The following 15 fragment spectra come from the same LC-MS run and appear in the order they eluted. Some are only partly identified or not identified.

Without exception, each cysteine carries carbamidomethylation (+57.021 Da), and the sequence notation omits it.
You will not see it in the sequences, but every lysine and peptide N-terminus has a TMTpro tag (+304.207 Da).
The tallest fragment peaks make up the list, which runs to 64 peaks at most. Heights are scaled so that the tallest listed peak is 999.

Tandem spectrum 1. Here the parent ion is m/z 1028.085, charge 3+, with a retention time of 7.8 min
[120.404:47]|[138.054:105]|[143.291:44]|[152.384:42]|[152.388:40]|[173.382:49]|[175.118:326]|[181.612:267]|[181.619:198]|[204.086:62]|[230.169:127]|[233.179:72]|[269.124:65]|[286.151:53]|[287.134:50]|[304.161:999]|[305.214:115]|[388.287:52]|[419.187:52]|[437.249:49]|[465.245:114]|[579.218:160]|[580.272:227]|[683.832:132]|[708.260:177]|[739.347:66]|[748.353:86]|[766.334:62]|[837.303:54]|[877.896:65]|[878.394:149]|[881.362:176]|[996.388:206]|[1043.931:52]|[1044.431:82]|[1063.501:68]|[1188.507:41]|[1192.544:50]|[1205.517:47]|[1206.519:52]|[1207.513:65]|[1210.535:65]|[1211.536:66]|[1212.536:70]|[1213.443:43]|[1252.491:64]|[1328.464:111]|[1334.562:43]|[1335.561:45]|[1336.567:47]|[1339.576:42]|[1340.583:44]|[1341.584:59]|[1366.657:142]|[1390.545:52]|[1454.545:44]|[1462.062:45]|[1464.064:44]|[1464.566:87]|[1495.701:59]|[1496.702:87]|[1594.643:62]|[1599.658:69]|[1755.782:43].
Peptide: CDGEDDCGDGSDEPKEECDER [confident, 99%]
Annotated peaks:
175.118 y1
286.151 y2-H2O
287.134 y2-NH3
304.161 y2
305.214 whole tag
419.187 y3
437.249 a1
465.245 b1
579.218 y4
580.272 b2
683.832 y8^2
708.260 y5
739.347 y9-H2O^2
748.353 y9^2
766.334 b4
837.303 y6
877.896 y12^2
881.362 b5
996.388 b6
1043.931 y15^2
1044.431 y15^2+i
1063.501 int(PKEECD)
1213.443 b8
1328.464 b9
1366.657 y8
1495.701 y9
1496.702 y9+i

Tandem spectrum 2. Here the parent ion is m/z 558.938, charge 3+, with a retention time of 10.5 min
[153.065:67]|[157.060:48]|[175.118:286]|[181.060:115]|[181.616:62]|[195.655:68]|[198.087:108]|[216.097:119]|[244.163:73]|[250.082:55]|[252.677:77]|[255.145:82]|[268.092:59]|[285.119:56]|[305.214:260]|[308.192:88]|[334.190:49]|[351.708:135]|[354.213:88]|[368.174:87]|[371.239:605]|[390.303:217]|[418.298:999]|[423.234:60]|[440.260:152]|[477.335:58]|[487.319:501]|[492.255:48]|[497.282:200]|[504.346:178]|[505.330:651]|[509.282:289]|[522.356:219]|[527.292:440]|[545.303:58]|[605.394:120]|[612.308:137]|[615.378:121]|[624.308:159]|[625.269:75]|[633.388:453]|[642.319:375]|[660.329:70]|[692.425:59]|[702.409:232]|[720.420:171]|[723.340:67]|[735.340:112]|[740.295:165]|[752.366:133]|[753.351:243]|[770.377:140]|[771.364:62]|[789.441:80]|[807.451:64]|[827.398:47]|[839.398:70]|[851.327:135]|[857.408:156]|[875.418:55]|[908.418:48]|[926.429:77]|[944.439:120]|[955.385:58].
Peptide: LSQSSQDSS[Phospho]PVR [probable, 95%]
Annotated peaks:
175.118 y1
198.087 int(SQ-H2O)
216.097 int(SQ)
305.214 whole tag
354.213 y3-NH3
371.239 y3
390.303 a1
418.298 b1
440.260 y4-H3PO4
477.335 a2
487.319 b2-H2O
505.330 b2
527.292 y5-H3PO4
605.394 a3
615.378 b3-H2O
625.269 y5
633.388 b3
642.319 y6-H3PO4
692.425 a4
702.409 b4-H2O
720.420 b4
740.295 y6
770.377 y7-H3PO4
789.441 b5-H2O
807.451 b5
851.327 y7-NH3
857.408 y8-H3PO4
944.439 y9-H3PO4
955.385 y8

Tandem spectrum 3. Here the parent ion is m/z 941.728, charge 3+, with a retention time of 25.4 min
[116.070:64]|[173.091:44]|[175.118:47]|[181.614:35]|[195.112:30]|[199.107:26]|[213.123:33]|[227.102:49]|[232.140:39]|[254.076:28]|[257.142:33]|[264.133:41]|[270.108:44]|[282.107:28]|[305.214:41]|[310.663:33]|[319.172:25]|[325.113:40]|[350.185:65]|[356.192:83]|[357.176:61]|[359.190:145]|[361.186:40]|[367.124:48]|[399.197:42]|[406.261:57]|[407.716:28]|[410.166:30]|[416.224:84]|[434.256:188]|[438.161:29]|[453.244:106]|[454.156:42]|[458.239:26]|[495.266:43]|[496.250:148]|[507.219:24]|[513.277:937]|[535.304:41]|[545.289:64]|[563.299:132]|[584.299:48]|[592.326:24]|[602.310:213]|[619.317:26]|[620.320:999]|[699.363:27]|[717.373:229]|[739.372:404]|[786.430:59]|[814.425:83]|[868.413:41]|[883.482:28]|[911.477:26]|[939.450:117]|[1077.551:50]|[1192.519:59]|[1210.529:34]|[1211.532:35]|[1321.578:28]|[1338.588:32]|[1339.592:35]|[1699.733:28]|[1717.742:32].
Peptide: EEGPPPPS[Phospho]PDGASS[Phospho]DAEPEPPSGR [possible, 55%]; EEGPPPPS[Phospho]PDGAS[Phospho]SDAEPEPPSGR [possible, 40%]
The doubt is over which residue is modified.
Annotated peaks under the best match:
175.118 y1
195.112 int(PP)
199.107 int(EP-CO)
227.102 int(EP)
232.140 y2
257.142 y5^2
270.108 int(PDG)
305.214 whole tag
319.172 y3
361.186 y7-H2O^2
399.197 y4-NH3
406.261 a1
416.224 y4
434.256 b1
495.266 y5-H2O
496.250 y5-NH3
513.277 y5
535.304 a2
545.289 b2-H2O
563.299 b2
592.326 a3
602.310 b3-H2O
620.320 b3
699.363 b4-H2O
717.373 b4
739.372 y7
786.430 a5
814.425 b5
868.413 y8
883.482 a6
911.477 b6
939.450 y9
1077.551 b8-H3PO4
1210.529 y12-H3PO4
1211.532 y12-H3PO4+i
1338.588 y14-H3PO4
1339.592 y14-H3PO4+i

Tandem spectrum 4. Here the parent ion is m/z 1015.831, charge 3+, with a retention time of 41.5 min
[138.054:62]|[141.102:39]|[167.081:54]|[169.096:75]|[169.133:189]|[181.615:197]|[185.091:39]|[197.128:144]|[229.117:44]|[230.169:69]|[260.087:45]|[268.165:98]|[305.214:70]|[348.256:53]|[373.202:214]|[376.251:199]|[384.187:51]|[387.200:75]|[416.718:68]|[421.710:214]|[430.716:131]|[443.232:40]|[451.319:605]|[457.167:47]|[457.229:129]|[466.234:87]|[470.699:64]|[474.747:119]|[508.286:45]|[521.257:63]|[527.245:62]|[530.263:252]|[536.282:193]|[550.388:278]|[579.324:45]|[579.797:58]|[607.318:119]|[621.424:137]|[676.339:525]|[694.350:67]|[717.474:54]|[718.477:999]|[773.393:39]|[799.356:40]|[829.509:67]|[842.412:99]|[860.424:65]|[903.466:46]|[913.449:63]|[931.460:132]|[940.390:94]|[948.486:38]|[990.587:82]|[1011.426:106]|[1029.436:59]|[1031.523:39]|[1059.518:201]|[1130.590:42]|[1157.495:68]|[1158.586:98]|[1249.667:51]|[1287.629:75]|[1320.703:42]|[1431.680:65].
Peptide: ACAS[Phospho]PSAQVEGSPVAGSDGSQPAVK [confident, 98%]
Annotated peaks:
141.102 int(PA-CO)
167.081 int(PS-H2O)
169.096 int(PA)
169.133 int(PV-CO)
185.091 int(PS)
197.128 int(PV)
229.117 int(VE)
260.087 int(GSD)
268.165 int(PVA)
305.214 whole tag
348.256 a1
376.251 b1
384.187 int(PSAQ)
451.319 y1
508.286 a2
527.245 int(PVAGSD)
536.282 b2
550.388 y2
579.324 a3
607.318 b3
621.424 y3
676.339 b4-H3PO4
718.477 y4
773.393 b5-H3PO4
829.509 y5-NH3
860.424 b6-H3PO4
931.460 b7-H3PO4
940.390 b6-H2O
990.587 y7
1011.426 b7-H2O
1029.436 b7
1059.518 b8-H3PO4
1157.495 b8
1158.586 b9-H3PO4
1249.667 y10
1287.629 b10-H3PO4
1320.703 y11
1431.680 b12-H3PO4

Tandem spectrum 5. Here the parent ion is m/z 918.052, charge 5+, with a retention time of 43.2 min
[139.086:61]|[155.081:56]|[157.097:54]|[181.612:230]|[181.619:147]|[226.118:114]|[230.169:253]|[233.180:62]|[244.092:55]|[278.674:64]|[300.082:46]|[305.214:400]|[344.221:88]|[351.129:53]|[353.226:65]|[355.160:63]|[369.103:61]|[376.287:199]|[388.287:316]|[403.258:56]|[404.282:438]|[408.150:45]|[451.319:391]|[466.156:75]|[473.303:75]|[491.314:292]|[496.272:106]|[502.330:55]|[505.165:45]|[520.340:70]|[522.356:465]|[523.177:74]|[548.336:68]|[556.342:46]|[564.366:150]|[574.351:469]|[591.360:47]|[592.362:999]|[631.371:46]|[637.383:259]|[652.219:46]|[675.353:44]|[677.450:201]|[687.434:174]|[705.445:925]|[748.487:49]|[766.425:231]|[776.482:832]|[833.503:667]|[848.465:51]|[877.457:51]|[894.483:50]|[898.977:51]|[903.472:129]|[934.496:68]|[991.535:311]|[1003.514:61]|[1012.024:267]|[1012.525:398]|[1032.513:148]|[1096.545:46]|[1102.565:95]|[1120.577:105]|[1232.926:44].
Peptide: VSTLAGPS[Phospho]SDDENEEESKPEKEDEPQEDAK [possible, 40%]; VSTLAGPSS[Phospho]DDENEEESKPEKEDEPQEDAK [possible, 40%]; VSTLAGPSSDDENEEES[Phospho]KPEKEDEPQEDAK [unlikely, 20%]
The doubt is over which residue is modified.
Annotated peaks under the best match:
155.081 int(GP)
226.118 int(PQ)
244.092 int(EN)
305.214 whole tag
355.160 int(EPQ)
376.287 a1
404.282 b1
451.319 y1
473.303 b2-H2O
491.314 b2
496.272 y6^2
502.330 int(SK-H2O)
520.340 int(SK)
522.356 y2
564.366 a3
574.351 b3-H2O
592.362 b3
637.383 y3
677.450 a4
687.434 b4-H2O
705.445 b4
748.487 a5
766.425 y4
776.482 b5
833.503 b6
877.457 y5-NH3
894.483 y5
898.977 y10^2
903.472 int(PEKED)
991.535 y6
1003.514 y12-NH3^2
1012.024 y12^2
1012.525 y12^2+i
1032.513 int(PEKEDE)
1096.545 y20^3
1102.565 y7-H2O
1120.577 y7

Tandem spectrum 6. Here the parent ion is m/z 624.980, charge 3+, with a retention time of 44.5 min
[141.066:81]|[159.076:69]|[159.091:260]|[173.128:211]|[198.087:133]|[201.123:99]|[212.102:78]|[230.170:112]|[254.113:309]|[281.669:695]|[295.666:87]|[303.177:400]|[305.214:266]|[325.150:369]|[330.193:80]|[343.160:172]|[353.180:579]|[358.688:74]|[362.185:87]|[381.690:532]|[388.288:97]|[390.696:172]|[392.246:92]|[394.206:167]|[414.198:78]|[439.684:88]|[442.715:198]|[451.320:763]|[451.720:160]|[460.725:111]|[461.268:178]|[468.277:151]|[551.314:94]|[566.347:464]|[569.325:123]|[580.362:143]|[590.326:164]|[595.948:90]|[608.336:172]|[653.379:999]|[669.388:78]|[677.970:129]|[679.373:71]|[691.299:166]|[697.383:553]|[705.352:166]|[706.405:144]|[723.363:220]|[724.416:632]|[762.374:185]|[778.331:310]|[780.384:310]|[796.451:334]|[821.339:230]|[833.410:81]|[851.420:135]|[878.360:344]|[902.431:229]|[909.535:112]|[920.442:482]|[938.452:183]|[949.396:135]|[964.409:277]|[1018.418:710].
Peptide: SS[Phospho]FDGASLASDK [confident, 98%]
Annotated peaks:
305.214 whole tag
392.246 b1
451.320 y1
461.268 b2-H3PO4
566.347 y2
608.336 b3-H3PO4
653.379 y3
706.405 y4-H2O
723.363 b4-H3PO4
724.416 y4
780.384 b5-H3PO4
821.339 b4
851.420 b6-H3PO4
878.360 b5
938.452 b7-H3PO4
949.396 b6
1018.418 b7-H2O

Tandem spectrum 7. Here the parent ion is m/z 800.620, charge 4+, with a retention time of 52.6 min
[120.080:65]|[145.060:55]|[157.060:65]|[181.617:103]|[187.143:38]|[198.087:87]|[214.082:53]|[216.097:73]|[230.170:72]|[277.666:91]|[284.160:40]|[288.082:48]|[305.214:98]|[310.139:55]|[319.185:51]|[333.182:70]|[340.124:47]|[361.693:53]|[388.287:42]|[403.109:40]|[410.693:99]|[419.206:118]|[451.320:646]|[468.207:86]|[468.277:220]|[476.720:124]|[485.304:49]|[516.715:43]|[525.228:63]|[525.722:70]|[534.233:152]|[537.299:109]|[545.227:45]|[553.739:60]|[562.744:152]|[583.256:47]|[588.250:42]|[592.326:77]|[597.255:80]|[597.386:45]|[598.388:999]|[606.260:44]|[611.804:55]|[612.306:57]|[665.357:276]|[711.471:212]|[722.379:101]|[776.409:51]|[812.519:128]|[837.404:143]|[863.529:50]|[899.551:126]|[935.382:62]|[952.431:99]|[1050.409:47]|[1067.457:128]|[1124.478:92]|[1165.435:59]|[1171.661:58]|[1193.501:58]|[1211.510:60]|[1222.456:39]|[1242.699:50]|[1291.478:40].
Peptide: YS[Phospho]QGDDDGSSSSGGSSVAGSQSTLFK [confident, 99%]
Annotated peaks:
120.080 immonium F
145.060 int(GS)
198.087 int(SQ-H2O)
216.097 int(SQ)
288.082 int(GDD)
305.214 whole tag
403.109 int(GDDD)
451.320 y1
468.277 b1
537.299 b2-H3PO4
598.388 y2
665.357 b3-H3PO4
711.471 y3
722.379 b4-H3PO4
812.519 y4
837.404 b5-H3PO4
899.551 y5
935.382 b5
952.431 b6-H3PO4
1050.409 b6
1067.457 b7-H3PO4
1124.478 b8-H3PO4
1165.435 b7
1171.661 y8
1211.510 b9-H3PO4
1222.456 b8
1242.699 y9
1291.478 b9-H2O

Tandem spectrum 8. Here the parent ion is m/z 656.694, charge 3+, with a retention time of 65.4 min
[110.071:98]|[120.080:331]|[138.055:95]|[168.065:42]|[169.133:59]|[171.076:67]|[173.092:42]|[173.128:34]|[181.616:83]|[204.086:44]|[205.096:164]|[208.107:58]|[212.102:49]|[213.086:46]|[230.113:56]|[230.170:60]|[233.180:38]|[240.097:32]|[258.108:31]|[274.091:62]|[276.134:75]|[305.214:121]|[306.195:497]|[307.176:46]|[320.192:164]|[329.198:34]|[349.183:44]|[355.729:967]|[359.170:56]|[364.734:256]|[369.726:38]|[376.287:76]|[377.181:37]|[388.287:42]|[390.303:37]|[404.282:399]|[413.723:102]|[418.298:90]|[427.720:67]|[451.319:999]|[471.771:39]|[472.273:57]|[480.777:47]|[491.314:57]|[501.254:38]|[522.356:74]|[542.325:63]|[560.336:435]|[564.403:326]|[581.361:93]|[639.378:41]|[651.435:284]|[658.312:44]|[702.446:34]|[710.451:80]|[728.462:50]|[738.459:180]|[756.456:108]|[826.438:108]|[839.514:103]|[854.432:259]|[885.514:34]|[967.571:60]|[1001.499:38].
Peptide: VSS[Phospho]PVFGATSSIK [confident, 99%]
Annotated peaks:
120.080 immonium F
173.092 int(AT)
205.096 int(FG)
212.102 int(GAT-H2O)
230.113 int(GAT)
276.134 int(FGA)
305.214 whole tag
376.287 a1
377.181 int(FGAT)
404.282 b1
451.319 y1
491.314 b2
560.336 b3-H3PO4
564.403 y2
651.435 y3
658.312 b3
756.456 b5-H3PO4
826.438 a5
839.514 y5
854.432 b5
967.571 y7
1001.499 b6

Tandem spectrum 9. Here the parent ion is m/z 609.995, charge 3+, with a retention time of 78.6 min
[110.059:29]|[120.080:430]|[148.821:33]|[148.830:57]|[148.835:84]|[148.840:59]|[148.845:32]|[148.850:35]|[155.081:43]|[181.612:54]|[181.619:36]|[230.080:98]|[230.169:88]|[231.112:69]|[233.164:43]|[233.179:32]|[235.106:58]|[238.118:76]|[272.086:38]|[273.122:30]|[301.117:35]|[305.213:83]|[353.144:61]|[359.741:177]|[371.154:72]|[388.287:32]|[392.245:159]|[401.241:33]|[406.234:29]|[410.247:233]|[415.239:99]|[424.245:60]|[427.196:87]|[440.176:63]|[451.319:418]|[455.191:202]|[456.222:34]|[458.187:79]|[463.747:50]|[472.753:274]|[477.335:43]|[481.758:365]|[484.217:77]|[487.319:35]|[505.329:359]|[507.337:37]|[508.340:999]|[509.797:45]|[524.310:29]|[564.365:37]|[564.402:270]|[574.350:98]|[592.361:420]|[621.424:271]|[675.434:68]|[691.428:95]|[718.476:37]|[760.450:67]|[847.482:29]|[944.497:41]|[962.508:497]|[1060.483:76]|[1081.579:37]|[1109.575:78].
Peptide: SLSVS[Phospho]SDFLGK [likely, 75%]; SLSVSS[Phospho]DFLGK [unlikely, 25%]
The doubt is over which residue is modified.
Annotated peaks under the best match:
120.080 immonium F
305.213 whole tag
392.245 b1
451.319 y1
477.335 a2
487.319 b2-H2O
505.329 b2
508.340 y2
564.365 a3
574.350 b3-H2O
592.361 b3
621.424 y3
691.428 b4
760.450 b5-H3PO4
847.482 b6-H3PO4
962.508 b7-H3PO4
1060.483 b7
1109.575 b8-H3PO4

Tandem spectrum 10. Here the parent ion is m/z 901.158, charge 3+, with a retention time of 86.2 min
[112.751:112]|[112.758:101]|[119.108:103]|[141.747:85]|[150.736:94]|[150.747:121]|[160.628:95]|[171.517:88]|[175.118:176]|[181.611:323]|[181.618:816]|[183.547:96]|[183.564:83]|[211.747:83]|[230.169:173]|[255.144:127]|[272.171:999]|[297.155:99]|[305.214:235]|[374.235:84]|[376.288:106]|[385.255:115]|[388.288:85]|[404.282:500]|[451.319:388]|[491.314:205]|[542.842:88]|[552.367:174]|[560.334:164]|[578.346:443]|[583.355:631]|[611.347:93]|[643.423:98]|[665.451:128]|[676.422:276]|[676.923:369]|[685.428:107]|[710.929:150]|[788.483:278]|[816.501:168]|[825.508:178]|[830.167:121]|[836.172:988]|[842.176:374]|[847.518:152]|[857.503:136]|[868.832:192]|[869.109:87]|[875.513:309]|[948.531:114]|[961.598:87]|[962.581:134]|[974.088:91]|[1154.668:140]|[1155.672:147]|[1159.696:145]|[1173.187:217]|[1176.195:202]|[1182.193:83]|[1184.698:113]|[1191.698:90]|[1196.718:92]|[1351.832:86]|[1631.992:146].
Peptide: VSSPLSPLS[Phospho]PGIKS[Phospho]PTIPR [probable, 95%]
Annotated peaks:
175.118 y1
255.144 y2-NH3
272.171 y2
305.214 whole tag
376.288 a1
385.255 y3
404.282 b1
491.314 b2
542.842 y7-H3PO4^2
560.334 b3-H2O
578.346 b3
583.355 y5
676.422 y10-H3PO4^2
676.923 y10-H3PO4^2+i
788.483 b5
847.518 a6
857.503 b6-H2O
875.513 b6
1154.668 b9-H3PO4
1155.672 b9-H3PO4+i
1351.832 y10-H3PO4

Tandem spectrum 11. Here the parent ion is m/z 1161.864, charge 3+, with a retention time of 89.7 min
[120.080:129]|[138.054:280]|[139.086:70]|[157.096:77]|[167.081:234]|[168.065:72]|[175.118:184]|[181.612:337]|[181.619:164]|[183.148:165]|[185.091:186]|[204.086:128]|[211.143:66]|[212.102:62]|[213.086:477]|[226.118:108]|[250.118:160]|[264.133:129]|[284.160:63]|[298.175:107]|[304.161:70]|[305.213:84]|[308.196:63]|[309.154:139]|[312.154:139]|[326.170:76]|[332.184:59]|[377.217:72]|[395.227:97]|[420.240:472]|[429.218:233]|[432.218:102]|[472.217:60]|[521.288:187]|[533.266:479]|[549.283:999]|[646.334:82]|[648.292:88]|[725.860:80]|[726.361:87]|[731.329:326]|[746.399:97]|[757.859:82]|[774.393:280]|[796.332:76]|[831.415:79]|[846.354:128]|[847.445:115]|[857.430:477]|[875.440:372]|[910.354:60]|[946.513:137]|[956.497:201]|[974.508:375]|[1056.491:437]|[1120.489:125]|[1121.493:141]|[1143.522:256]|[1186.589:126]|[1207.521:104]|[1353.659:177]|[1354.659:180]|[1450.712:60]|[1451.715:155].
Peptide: DEPQTVPDVPSFGES[Phospho]PPLSPIDM[Oxidation]DTQER [possible, 55%]; DEPQTVPDVPS[Phospho]FGESPPLSPIDM[Oxidation]DTQER [possible, 40%]
The doubt is over which residue is modified.
Annotated peaks under the best match:
120.080 immonium F
157.096 int(PS-CO)
167.081 int(PS-H2O)
175.118 y1
183.148 int(PL-CO)
185.091 int(PS)
211.143 int(PL)
213.086 int(PD)
226.118 int(PQ)
284.160 int(VPS)
298.175 int(TVP)
304.161 y2
305.213 whole tag
308.196 int(PPL)
312.154 int(VPD)
326.170 int(PID)
395.227 int(PPLS)
420.240 b1
432.218 y3
521.288 a2
533.266 y4
549.283 b2
646.334 b3
648.292 y5
725.860 y13-CH4SO^2
726.361 y13-CH4SO^2+i
731.329 y6-CH4SO
746.399 a4
757.859 y13^2
774.393 b4
846.354 y7-CH4SO
847.445 a5
857.430 b5-H2O
875.440 b5
910.354 y7
946.513 a6
956.497 b6-H2O
974.508 b6
1056.491 y9-CH4SO
1120.489 y9
1121.493 y9+i
1143.522 y10-CH4SO
1186.589 b8
1207.521 y10
1353.659 y12-CH4SO
1354.659 y12-CH4SO+i
1450.712 y13-CH4SO

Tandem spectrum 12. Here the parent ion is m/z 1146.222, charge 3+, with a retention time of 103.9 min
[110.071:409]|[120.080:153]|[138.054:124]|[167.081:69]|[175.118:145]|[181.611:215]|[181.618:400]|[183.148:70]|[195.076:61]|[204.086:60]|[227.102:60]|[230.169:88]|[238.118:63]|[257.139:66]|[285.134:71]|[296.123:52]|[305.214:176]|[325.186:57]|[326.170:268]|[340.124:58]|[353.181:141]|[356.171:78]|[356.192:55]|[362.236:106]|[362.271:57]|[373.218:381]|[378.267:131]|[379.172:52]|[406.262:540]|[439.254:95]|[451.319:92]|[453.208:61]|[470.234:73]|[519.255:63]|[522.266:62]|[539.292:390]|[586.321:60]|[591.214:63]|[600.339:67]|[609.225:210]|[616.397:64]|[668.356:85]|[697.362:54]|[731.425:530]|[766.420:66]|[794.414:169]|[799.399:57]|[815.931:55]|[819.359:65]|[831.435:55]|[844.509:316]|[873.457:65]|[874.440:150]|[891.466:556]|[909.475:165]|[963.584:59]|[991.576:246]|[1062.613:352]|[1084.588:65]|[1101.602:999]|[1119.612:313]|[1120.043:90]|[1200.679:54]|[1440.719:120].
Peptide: TPLDLFAHFGPEPGDHSDPLPPSAPS[Phospho]PTR [confident, 98%]
Annotated peaks:
110.071 immonium H
120.080 immonium F
175.118 y1
227.102 int(PE)
257.139 int(HF-CO)
285.134 int(HF)
305.214 whole tag
326.170 int(PLD)
340.124 int(DHS)
353.181 int(PPSA)
356.171 int(FAH)
356.192 y3-NH3
373.218 y3
378.267 a1
406.262 b1
439.254 int(PLDL)
539.292 y5-H3PO4
586.321 int(PLDLF)
600.339 b8^2
609.225 int(PGDHSD)
616.397 b3
697.362 y7-H3PO4
731.425 b4
794.414 y8-H3PO4
844.509 b5
891.466 y9-H3PO4
963.584 a6
991.576 b6
1062.613 b7
1101.602 y11-H3PO4
1440.719 y14-H3PO4

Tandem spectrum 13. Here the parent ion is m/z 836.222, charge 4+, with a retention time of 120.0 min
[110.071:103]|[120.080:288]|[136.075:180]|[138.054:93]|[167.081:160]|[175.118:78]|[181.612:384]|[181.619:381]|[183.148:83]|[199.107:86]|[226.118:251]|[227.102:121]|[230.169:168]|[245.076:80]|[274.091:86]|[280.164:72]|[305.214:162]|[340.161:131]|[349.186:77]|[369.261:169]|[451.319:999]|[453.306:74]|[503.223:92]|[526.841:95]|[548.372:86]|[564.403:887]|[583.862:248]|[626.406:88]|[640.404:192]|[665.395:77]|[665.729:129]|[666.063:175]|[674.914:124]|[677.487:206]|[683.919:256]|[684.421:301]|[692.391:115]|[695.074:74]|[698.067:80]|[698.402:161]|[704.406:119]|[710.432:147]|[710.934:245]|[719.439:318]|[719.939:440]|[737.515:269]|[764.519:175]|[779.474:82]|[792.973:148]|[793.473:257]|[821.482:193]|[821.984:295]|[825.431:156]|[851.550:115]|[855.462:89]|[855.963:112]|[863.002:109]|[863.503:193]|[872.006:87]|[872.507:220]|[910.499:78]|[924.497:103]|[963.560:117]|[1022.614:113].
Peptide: KPAFNLSAFGTLS[Phospho]PSLGNSSILK [likely, 75%]; KPAFNLSAFGTLSPS[Phospho]LGNSSILK [unlikely, 20%]
The doubt is over which residue is modified.
Annotated peaks under the best match:
120.080 immonium F
305.214 whole tag
369.261 b1^2
451.319 y1
453.306 b3^2
526.841 b4^2
564.403 y2
583.862 b5^2
640.404 b6^2
674.914 b7-H2O^2
677.487 y3
683.919 b7^2
684.421 b7^2+i
710.432 b8-H2O^2
710.934 b8-H2O^2+i
719.439 b8^2
719.939 b8^2+i
737.515 b1
764.519 y4
792.973 b9^2
793.473 b9^2+i
821.482 b10^2
821.984 b10^2+i
851.550 y5
863.002 b11-H2O^2
863.503 b11-H2O^2+i
872.006 b11^2
1022.614 y7

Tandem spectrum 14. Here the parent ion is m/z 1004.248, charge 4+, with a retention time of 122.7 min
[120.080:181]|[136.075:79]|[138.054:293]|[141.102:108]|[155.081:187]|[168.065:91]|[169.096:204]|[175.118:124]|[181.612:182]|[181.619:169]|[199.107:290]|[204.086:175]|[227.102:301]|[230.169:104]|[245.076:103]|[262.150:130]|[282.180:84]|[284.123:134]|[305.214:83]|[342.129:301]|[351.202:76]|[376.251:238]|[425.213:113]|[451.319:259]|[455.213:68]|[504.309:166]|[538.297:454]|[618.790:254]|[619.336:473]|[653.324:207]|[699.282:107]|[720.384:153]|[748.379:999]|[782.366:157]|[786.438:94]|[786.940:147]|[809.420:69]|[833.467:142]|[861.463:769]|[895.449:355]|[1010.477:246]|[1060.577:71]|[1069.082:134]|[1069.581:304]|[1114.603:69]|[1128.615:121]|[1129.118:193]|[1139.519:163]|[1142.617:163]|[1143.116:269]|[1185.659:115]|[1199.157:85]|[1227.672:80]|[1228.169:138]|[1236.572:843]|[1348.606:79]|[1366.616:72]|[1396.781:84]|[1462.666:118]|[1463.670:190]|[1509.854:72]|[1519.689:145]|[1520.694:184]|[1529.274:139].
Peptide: AQDEIPALSVSRPQTGLS[Phospho]FLGPEPEDLEDLYSR [possible, 60%]; AQDEIPALSVSRPQT[Phospho]GLSFLGPEPEDLEDLYSR [unlikely, 25%]; AQDEIPALSVS[Phospho]RPQTGLSFLGPEPEDLEDLYSR [unlikely, 5%]; AQDEIPALS[Phospho]VSRPQTGLSFLGPEPEDLEDLYSR [unlikely, 5%]
The doubt is over which residue is modified.
Annotated peaks under the best match:
120.080 immonium F
136.075 immonium Y
141.102 int(PA-CO)
155.081 int(GP)
169.096 int(PA)
175.118 y1
199.107 int(PE-CO)
227.102 int(PE)
245.076 int(DE)
262.150 y2
282.180 int(IPA)
284.123 int(GPE)
305.214 whole tag
342.129 int(PED)
376.251 b1
425.213 y3
455.213 int(DEIP)
504.309 b2
538.297 y4
618.790 y10^2
619.336 b3
653.324 y5
699.282 int(PEDLED)
720.384 a4
748.379 b4
782.366 y6
786.438 b12^2
786.940 b12^2+i
833.467 a5
861.463 b5
895.449 y7
1010.477 y8
1069.082 b18-H3PO4^2
1069.581 b18-H3PO4^2+i
1139.519 y9
1199.157 b20-H3PO4^2
1227.672 b21-H3PO4^2
1228.169 b21-H3PO4^2+i
1236.572 y10
1462.666 y12
1463.670 y12+i
1519.689 y13
1520.694 y13+i

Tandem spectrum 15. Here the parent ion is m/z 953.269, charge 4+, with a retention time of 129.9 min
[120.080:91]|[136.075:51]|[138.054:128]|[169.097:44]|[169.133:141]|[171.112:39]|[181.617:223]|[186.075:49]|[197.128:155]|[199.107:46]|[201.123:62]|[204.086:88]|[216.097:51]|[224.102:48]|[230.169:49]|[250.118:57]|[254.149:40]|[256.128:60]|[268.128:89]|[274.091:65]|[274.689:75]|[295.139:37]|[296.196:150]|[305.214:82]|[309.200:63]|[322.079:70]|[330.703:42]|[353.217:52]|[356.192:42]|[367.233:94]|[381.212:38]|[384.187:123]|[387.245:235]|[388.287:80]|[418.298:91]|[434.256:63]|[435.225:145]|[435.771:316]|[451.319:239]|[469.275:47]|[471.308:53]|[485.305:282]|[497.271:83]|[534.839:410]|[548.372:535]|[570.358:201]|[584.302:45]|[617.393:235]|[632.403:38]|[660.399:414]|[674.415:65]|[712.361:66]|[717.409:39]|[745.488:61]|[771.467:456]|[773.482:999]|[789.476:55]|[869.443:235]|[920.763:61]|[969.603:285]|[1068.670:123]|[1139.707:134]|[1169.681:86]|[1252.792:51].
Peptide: LGGQLPVVAISLSEYPASGALSQPTSIPGS[Phospho]PK [probable, 90%]
Annotated peaks:
136.075 immonium Y
169.097 int(PA)
169.133 int(PV-CO)
171.112 int(VA)
197.128 int(PV)
199.107 int(PT)
201.123 int(IS)
216.097 int(SQ)
256.128 int(PAS)
274.689 y2^2
296.196 int(PVV)
305.214 whole tag
309.200 y3-H3PO4^2
322.079 int(PGS[Phospho])
356.192 int(GGQL)
367.233 int(PVVA)
384.187 int(PASGA)
418.298 b1
435.225 y5^2
451.319 y1
497.271 int(PASGAL)
548.372 y2
617.393 y3-H3PO4
632.403 a4
660.399 b4
674.415 y4-H3PO4
745.488 a5
771.467 y5-H3PO4
773.482 b5
869.443 y5
969.603 b7
1068.670 b8
1139.707 b9
1169.681 y9-H3PO4
1252.792 b10

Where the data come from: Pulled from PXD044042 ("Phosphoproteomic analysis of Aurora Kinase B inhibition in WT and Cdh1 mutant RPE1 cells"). Species: Homo sapiens. Urea lysis, reduction/alkylation, LysC/trypsin digestion, TMT16 labelling, pooling, Fe-NTA phosphopeptide enrichment, StageTip desalting; hrMS2 on Orbitrap Eclipse (flow-through fractionated by basic reverse phase for RTS-SPS-MS3). Conditions of this sample: strain: RPE1; material: cells; tmt mix: wild type and Cdh1 mutant, barasertib and untreated. Peptides were generated by digestion with trypsin. The spectra come from Orbitrap Eclipse, and fragmentation was by HCD.